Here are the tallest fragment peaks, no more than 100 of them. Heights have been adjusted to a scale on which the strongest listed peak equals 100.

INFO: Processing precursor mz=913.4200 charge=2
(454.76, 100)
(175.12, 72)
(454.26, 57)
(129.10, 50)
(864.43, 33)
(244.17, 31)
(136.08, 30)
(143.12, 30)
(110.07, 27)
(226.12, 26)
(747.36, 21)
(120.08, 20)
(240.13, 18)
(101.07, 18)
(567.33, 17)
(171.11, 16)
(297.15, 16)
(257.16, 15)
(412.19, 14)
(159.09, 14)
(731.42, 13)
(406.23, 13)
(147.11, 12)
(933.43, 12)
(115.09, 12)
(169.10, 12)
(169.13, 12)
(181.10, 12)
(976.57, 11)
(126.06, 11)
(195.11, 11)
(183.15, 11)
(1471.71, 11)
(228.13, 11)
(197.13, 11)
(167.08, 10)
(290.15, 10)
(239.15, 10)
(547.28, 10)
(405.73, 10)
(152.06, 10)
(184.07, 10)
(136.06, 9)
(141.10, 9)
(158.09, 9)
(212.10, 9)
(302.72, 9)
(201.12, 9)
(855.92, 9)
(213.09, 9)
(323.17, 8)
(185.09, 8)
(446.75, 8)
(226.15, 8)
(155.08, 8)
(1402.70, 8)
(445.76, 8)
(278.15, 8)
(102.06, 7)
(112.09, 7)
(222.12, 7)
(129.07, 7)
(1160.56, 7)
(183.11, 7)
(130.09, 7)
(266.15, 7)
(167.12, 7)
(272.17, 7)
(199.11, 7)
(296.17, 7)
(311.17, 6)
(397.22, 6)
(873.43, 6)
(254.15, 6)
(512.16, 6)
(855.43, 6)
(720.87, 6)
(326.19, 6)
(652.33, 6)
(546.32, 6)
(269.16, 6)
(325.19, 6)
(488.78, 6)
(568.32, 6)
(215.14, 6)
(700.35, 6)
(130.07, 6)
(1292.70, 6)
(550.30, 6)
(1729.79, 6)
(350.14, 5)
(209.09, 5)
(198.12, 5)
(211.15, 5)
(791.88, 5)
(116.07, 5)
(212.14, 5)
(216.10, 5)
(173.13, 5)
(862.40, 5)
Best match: KQS(ph)LENLADAEKEDR, 99%
Mods: phosphorylation on S3
Formula: C71H121N22O32P
Calculated mass: 1824.8255 Da
Bond coverage: 9 of 14
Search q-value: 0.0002
Observed mass: 1824.825 Da
Order not shown by the fragments: K1-Q2, L4-E5, N6-L7, A10-E11, K12-E13
Marked peaks: 101.07 [imm. Q]; 102.06 [imm. E]; 112.09 [imm. R-NH3]; 158.09 [y1-NH3+]; 175.12 [y1+]; 239.15 [b2-H2O+]; 240.13 [b2-NH3+]; 257.16 [b2+]; 290.15 [y2+]; 326.19 [b3-H3PO4+]; 547.28 [y4+]; 568.32 [b5-H3PO4+]; 747.36 [y6+]; 862.40 [y7+]; 864.43 [precursor-H3PO4++]; 933.43 [y8+]; 1160.56 [y10+]; 1402.70 [y12+]; 1471.71 [y13-H3PO4+]

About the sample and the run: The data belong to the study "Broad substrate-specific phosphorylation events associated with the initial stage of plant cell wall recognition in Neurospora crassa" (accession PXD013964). The sample was sourced from Neurospora crassa. Experimental condition: strain: FGSC 2489; genotype: wild type; medium: Vogel's salts, pre-grown on 2% sucrose; treatment: glucomannodextrins; dose: 2 mM; time: 2 minute; extract: IMAC phosphopeptide enrichment. The proteins had been digested by trypsin. Data were collected on Q Exactive.